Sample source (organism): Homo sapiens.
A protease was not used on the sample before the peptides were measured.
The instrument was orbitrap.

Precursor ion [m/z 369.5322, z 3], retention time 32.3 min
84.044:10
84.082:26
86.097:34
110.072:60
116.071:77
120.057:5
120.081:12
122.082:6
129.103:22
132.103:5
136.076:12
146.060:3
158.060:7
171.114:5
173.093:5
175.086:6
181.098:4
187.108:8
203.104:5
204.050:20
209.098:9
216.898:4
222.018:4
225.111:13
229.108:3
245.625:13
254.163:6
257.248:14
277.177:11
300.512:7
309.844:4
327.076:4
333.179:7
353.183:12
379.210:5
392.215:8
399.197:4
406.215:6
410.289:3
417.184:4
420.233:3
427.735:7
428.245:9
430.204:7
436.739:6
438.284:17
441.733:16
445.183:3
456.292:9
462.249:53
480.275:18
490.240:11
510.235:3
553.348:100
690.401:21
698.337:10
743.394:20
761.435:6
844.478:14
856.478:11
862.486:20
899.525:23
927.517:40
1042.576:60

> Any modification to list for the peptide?
Yes. To report: oxidation on M1.

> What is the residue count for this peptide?
Residue count: 10.

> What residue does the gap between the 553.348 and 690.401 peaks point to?
They sit 137.053 apart, and that matches histidine (H) (residue mass 137.059).

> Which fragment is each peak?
{"y(1)+ +P": 116.071, "y(2)+ +A": 187.108, "y(4)+ +RI": 456.292, "y(5)+ +P": 553.348, "y(5)++": 277.177, "y(6)+ +H": 690.401, "y(7)+ +A": 761.435, "y(8)+ +T": 862.486, "y(9)++ +P": 480.275, "b(4)+": 417.184, "y(4)-H2O+": 438.284, "y(8)-H2O+": 844.478, "b(2)-CH4SO+": 181.098, "b(4)-CH4SO+": 353.183, "b(5)-CH4SO+": 490.240, "b(7)-CH4SO+": 743.394, "b(8)-CH4SO+": 856.478, "b(9)-CH4SO+": 927.517, "imm(L/I)": 86.097, "imm(H)": 110.072}

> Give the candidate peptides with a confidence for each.
1. M[+15.9949]PTAHPRIAP - 0.99

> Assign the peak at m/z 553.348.
For m/z 553.348, the assignment is y(5)+: the last 5 residues (PRIAP), charge 1+.